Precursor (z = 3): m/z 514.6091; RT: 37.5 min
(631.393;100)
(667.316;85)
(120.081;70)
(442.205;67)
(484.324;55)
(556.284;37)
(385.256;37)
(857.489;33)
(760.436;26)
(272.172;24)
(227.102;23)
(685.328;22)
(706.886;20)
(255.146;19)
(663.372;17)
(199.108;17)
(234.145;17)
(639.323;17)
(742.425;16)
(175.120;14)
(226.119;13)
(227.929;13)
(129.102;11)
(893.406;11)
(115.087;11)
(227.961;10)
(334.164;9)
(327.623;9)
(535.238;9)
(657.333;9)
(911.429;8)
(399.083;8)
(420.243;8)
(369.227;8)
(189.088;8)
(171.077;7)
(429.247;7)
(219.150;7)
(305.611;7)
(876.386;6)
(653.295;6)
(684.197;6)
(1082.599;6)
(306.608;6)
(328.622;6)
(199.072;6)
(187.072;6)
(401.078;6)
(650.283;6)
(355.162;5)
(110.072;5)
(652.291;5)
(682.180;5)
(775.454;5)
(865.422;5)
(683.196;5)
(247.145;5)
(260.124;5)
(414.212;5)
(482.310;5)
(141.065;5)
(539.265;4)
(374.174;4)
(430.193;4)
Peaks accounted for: 175.120 [y1 +R], 272.172 [y2 +P], 385.256 [y3 +L], 484.324 [y4 +V], 631.393 [y5 +F], 760.436 [y6 +E], 857.489 [y7 +P], 429.247 [y7^2], 1082.599 [y9 +PQ], 663.372 [y11^2 +SR], 706.886 [y12^2 +S], 685.328 [b6], 911.429 [b8 +PE], 255.146 [y2-NH3], 742.425 [y6-H2O], 420.243 [y7-H2O^2], 199.072 [b2-H2O], 442.205 [b4-H2O], 667.316 [b6-H2O], 334.164 [b6-H2O^2], 893.406 [b8-H2O], 189.088 [a2], 657.333 [a6], 199.108 [int(PE-CO)], 219.150 [int(FV-CO)], 226.119 [int(PQ)], 227.102 [int(PE)], 247.145 [int(FV)], 355.162 [int(QPE)], 374.174 [int(PEF)], 120.081 [F immonium]
Best candidate: ESSRPQPEFVLPR
Confidence: 0.99
PTMs: none
Chemical formula: C68H108N20O21
Calculated mass: 1540.7998 Da
Explained intensity: 74%
Cleavages seen: 10 of 12
Order taken from the database: S3-R4, P5-Q6

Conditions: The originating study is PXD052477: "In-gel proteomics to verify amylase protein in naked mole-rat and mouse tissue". Species listed for the study: Mus musculus and Heterocephalus glaber. Conditions of this sample: extract: in-gel tryptic digest. The enzyme used for digestion was trypsin. Acquisition: HCD on Orbitrap Exploris 480.